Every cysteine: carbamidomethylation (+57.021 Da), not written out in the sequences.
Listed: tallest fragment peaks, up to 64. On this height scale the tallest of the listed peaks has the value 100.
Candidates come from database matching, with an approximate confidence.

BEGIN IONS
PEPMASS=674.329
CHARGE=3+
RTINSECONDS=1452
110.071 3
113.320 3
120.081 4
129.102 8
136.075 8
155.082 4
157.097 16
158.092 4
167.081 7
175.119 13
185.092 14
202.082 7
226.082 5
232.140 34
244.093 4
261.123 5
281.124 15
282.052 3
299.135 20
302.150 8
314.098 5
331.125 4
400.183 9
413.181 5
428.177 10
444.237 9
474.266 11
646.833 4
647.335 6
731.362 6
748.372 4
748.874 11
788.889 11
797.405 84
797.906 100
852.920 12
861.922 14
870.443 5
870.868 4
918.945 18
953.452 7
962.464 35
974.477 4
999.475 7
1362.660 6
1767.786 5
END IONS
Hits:
  PSNEPGFYLERQELEGR - very strong
Elemental formula: C88H133N25O30; Bonds covered: 11 of 16; Observed mass: 2019.965 Da; Stretches of unproven order: G6-F7, Y8-E10, Q12-E13, L14-E15
Assignments:
- 797.906: y13 2+ M+1
- 797.405: y13 2+
- 962.464: y16 2+
- 232.140: y2
- 299.135: b3
- 918.945: y15 2+
- 157.097: a2
- 281.124: b3-H2O
- 185.092: b2
- 861.922: y14 2+
- 175.119: y1
- 852.920: y14-H2O 2+
- 474.266: y4
- 748.874: y12 2+
- 788.889: y13-NH3 2+
- 428.177: b4
- 400.183: a4
- 444.237: y7 2+
- 136.075: imm Y
- 302.150: int. PGF
- 953.452: y16-H2O 2+
- 202.082: int. SN
- 999.475: y8-NH3
- 167.081: b2-H2O
- 731.362: y6
- 647.335: y10 2+ M+1
- 226.082: int. NE-H2O
- 870.443: y7-NH3
- 120.081: imm F
- 155.082: int. PG
- 646.833: y10 2+
- 158.092: y1-NH3
- 244.093: int. NE
- 331.125: int. SNE

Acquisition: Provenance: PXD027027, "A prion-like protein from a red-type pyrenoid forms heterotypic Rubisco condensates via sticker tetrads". The specimen is from Phaeodactylum tricornutum CCAP 1055/1. Co-immunoprecipitation of Rubisco from the diatom Phaeodactylum tricornutum was used to identify Rubisco-interacting proteins that could scaffold the pyrenoid, leading to the linker protein PYCO1. Pull-downs with an anti-Rubisco large subunit antibody were done with or without prior in vivo crosslinking with DSP to capture transient interactions. The sample: strain: CCAP 1055/1; material: cells, soluble lysate fraction; extract: anti-Rubisco co-immunoprecipitation. The enzyme used for digestion was trypsin. Spectra from Q Exactive, fragmentation method HCD.